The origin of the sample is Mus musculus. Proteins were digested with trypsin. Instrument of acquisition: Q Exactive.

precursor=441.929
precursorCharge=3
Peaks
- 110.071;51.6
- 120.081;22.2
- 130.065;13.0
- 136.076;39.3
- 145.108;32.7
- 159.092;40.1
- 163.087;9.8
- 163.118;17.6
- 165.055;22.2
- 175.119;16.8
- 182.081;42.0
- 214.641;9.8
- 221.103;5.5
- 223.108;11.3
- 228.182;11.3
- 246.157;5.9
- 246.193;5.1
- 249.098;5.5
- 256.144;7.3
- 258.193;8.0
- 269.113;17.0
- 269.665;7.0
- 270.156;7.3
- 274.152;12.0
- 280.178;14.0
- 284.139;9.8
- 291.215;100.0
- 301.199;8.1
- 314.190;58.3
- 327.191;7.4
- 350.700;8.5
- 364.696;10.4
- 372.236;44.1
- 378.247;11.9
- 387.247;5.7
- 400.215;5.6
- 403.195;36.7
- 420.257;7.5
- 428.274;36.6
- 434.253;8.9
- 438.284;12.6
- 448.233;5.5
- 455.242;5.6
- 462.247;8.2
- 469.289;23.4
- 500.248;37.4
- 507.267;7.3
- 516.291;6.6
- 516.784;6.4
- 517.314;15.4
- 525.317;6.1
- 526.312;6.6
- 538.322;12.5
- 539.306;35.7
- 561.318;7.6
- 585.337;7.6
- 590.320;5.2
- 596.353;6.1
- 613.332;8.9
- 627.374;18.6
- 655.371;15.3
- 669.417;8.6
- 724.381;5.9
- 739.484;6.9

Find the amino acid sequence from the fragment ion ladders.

The uncharged mass of the precursor at m/z 441.929 (3+) is 1322.765 Da.

y series, reading in from the C-terminus, initial value water plus a proton (19.018):
y1 291.215: +272.197 = K(+144.10)
y2 428.274: +137.059 = H
y4 669.417: +241.143 = possibly L/I + Q
End of the y ladder to MH+: 654.36 = an unresolved gap

b-ion ladder, read starting at the N-terminus, from a single proton (1.007):
b1 258.193: +257.186 = L/I with the terminal +144.10
b2 372.236: +114.043 = N
b3 469.289: +97.053 = P
b4 655.371: +186.082 = W

Reading, N- to C-terminus: (+144.10)-LNPW[241.143 Da]HK(+144.10) (unresolved stretches are given as masses). Read L as L or I.

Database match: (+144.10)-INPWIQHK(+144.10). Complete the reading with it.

241.143 Da is IQ, whose residues add up to 241.143.
Whole peptide: calculated 1322.770 Da, measured 1322.765.

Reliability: 99%
Matched peaks:
y1	291.215
y2	428.274
y2++	214.641
y4	669.417
b1	258.193
b2	372.236
b3	469.289
b4	655.371
y3-H2O	538.322
y3-NH3	539.306
y3-NH3++	270.156
a4	627.374
imm. H	110.071
imm. W	159.092
intact tag	145.108